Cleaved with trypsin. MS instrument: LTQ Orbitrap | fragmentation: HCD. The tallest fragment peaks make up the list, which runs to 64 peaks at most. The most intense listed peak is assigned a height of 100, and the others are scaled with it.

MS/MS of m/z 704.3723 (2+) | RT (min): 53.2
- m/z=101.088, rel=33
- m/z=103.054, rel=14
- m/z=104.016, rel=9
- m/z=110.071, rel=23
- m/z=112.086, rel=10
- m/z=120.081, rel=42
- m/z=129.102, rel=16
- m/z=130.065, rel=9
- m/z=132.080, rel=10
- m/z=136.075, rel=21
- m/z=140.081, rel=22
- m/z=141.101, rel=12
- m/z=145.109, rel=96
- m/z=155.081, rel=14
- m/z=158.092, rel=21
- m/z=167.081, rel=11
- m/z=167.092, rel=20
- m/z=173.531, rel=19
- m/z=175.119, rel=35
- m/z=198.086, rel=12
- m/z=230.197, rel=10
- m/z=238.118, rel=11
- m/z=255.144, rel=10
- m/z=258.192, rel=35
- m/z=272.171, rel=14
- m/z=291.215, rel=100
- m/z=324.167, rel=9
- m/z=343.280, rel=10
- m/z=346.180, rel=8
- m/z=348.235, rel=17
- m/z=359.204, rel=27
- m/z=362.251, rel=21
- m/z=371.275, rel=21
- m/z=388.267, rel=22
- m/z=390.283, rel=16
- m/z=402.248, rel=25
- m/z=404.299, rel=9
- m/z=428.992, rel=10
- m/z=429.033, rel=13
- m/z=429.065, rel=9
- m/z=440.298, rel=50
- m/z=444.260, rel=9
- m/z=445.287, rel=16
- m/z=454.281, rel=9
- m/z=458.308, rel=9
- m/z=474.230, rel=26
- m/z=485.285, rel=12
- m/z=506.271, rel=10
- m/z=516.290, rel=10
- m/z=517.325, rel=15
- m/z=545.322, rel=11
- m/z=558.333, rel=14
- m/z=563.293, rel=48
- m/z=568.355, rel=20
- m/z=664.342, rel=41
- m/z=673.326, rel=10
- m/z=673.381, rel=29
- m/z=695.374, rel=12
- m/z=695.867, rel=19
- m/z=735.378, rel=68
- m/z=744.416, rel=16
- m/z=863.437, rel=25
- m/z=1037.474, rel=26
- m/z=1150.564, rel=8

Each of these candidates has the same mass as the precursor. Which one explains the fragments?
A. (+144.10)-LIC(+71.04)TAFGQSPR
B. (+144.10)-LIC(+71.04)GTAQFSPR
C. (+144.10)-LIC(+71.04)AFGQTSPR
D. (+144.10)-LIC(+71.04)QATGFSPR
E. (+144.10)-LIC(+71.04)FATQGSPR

D, peptide (+144.10)-LIC(+71.04)QATGFSPR. b and y ions matched in the spectrum: 10 for A, 10 for B, 9 for C, 15 for D and 9 for E.

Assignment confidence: 90%
Peak assignments:
tag ion	145.109
y7+	735.378
y5+	563.293
imm(F)	120.081
y6+	664.342
b1+	258.192
y1+	175.119
b4+	673.381
y3+	359.204
y9+	1037.474
y8+	863.437
b2+	371.275
y1-NH3+	158.092
parent-NH3++	695.867
b5+	744.416
a3+	517.325
y2+	272.171
parent-H2O++	695.374
b3+	545.322
a2+	343.280
y2-NH3+	255.144
y4+	506.271
a1+	230.197
imm(R-NH3)	112.086
y10+	1150.564